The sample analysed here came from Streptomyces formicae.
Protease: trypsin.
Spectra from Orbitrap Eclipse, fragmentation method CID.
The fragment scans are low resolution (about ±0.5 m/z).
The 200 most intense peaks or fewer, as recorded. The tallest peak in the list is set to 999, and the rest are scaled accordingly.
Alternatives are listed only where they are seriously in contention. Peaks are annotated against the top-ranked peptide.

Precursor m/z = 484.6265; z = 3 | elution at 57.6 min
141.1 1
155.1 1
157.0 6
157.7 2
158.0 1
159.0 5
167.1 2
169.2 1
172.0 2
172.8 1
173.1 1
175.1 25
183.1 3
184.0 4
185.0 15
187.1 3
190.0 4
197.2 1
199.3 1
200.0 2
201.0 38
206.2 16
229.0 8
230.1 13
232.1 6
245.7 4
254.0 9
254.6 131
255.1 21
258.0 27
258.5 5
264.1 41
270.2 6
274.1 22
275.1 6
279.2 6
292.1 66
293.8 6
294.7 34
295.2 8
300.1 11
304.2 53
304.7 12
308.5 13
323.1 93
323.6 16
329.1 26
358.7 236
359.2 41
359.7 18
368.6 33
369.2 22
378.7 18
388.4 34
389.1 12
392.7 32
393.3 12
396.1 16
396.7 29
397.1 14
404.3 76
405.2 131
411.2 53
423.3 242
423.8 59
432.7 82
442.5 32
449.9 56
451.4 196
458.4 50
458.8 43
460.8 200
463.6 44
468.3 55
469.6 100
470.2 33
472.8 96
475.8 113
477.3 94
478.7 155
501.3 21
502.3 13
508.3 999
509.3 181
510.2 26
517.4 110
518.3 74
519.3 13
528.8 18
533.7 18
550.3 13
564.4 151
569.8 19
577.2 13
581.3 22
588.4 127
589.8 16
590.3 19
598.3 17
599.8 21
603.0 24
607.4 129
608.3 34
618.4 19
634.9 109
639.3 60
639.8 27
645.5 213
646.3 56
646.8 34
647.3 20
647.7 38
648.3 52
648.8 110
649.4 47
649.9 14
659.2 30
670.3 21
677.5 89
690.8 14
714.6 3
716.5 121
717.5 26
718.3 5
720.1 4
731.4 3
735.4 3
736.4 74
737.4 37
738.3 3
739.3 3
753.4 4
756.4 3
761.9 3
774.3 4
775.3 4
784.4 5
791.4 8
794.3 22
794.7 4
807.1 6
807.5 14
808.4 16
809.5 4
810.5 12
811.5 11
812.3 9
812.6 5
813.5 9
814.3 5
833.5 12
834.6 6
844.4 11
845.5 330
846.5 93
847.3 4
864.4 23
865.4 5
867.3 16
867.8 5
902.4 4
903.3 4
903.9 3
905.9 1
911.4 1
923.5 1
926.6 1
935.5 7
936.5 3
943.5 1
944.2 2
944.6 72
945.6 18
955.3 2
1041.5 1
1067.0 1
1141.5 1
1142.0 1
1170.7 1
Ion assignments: 175.1: y1 +R; 274.1: y2 +V; 411.2: y3 +H; 508.3: y4 +P; 254.6: y4^2; 607.4: y5 +V; 304.2: y5^2; 736.4: y6 +E; 864.4: y8 +GA; 432.7: y8^2; 468.3: y9^2 +A; 517.4: b2 +[TMTpro]-VI; 588.4: b3 +A; 645.5: b4 +G; 716.5: b5 +A; 358.7: b5^2; 845.5: b6 +E; 423.3: b6^2; 944.6: b7 +V; 472.8: b7^2; 478.7: prec-18^3; 509.3: y4 M+1; 608.3: y5 M+1; 646.3: b4 M+1; 717.5: b5 M+1; 737.4: y6 M+1; 846.5: b6 M+1; 865.4: y8 M+1; 945.6: b7 M+1
Best hit: [TMTpro]-VIAGAEVPHVR, favoured, 80% / [TMTpro]-VLAGAEVPHVR, outside chance, 20%
Observed mass: 1450.858 Da